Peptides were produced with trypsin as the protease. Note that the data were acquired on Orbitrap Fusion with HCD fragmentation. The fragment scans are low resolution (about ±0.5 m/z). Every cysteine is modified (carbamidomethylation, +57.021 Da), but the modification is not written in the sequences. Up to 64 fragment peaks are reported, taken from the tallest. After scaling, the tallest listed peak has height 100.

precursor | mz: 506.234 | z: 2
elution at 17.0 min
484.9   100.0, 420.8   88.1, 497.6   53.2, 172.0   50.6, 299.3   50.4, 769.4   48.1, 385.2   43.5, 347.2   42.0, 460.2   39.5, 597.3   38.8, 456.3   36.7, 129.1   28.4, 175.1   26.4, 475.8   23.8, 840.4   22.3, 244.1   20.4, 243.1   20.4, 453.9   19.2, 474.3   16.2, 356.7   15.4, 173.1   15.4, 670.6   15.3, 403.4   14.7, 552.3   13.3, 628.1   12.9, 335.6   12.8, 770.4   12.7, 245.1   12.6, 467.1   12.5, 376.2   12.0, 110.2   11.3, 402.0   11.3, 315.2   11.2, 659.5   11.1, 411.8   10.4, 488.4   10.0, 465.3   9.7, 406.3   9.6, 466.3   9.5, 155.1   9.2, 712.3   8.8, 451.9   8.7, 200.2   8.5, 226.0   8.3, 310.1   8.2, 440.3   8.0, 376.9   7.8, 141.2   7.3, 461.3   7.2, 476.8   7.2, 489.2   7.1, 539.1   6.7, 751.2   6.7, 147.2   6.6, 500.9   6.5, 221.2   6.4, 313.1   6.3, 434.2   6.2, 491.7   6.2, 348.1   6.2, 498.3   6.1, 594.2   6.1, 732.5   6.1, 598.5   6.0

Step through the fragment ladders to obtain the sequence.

From precursor m/z 506.234 and charge 2+, the neutral mass comes to 1010.453 Da.

From a start of water plus a proton (19.018), the y ions read from the C-terminal end:
y1 175.1: +156.1 = R
y3 347.2: +172.1 = a gap that could be A + T, or D + G
y4 460.2: +113.0 = L/I
y5 597.3: +137.1 = H
y6 712.3: +115.0 = D
y7 769.4: +57.1 = G
y8 840.4: +71.0 = A
The whole peptide (MH+) lies 171.1 above the last y ion, matching a gap that could be G + N

Start at 1.007 (a proton) and follow the b series from the N-terminus:
b2 172.0: +171.0 = a gap that could be G + N
b3 243.1: +71.1 = A
b? 552.3: +309.2 = residues not identified by this step

The steps fix (171.0 Da)AGDHL(172.1 Da)R, where a mass stands for residues that they leave open. I and L are not distinguished.

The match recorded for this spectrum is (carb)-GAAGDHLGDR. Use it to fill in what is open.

171.0 Da is (carb)-GA, whose residues add up to 171.064.
172.1 Da is GD, whose residues add up to 172.048.
The peptide's calculated mass is 1010.453 Da.

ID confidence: high
Annotated peaks:
110.2: imm. H
172.0: b2
175.1: y1
243.1: b3
299.3: y5 2+
347.2: y3
356.7: y6 2+
385.2: y7 2+
420.8: y8 2+
456.3: y9 2+
460.2: y4
461.3: y4 iso1
497.6: precursor-H2O 2+
552.3: b6
597.3: y5
598.5: y5 iso1
712.3: y6
769.4: y7
770.4: y7 iso1
840.4: y8